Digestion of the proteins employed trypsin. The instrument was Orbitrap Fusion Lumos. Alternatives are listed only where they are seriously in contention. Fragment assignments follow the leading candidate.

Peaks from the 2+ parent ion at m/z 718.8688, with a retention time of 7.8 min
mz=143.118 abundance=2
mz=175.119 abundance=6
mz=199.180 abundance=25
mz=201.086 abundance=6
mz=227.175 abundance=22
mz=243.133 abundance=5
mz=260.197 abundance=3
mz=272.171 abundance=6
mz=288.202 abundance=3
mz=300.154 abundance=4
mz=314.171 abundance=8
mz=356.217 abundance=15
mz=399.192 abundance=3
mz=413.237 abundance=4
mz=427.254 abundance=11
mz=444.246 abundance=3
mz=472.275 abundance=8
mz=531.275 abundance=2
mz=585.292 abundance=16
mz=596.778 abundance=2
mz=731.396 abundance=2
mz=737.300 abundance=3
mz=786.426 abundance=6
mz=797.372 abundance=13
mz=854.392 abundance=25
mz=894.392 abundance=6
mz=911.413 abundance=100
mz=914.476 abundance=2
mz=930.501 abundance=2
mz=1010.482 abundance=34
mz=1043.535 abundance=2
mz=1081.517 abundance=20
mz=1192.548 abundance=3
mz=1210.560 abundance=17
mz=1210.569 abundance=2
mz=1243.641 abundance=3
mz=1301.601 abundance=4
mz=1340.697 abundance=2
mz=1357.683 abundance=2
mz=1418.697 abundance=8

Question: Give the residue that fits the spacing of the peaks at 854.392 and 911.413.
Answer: Peak-to-peak difference 57.021; matches glycine (G), residue mass 57.021.

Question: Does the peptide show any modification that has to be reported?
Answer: Yes, record carbamidomethylation on C10.

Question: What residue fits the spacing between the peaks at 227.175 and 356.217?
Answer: The gap equals 129.042 and corresponds to glutamate (E), which has a residue mass of 129.043.

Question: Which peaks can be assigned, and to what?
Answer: {"y1 +R": 175.119, "y2 +L": 288.202, "y4 +C(+57.02)H": 585.292, "y6 +PD": 797.372, "y6(2+)": 399.192, "y7 +G": 854.392, "y8 +G": 911.413, "y9 +V": 1010.482, "y10 +A": 1081.517, "y11 +E": 1210.560, "b2 +LL": 227.175, "b3 +E": 356.217, "b4 +A": 427.254, "y8-NH3": 894.392, "y11-H2O": 1192.548, "y11-H2O(2+)": 596.778, "a2": 199.180, "internal EA": 201.086, "internal LE": 243.133, "internal EAV": 300.154, "internal LEA": 314.171, "internal LEAV": 413.237}

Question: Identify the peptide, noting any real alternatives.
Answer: LLEAVGGPDC(+57.02)HLR [confident]

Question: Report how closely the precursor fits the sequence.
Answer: We calculate m/z 718.8694, so the error is -0.8 ppm.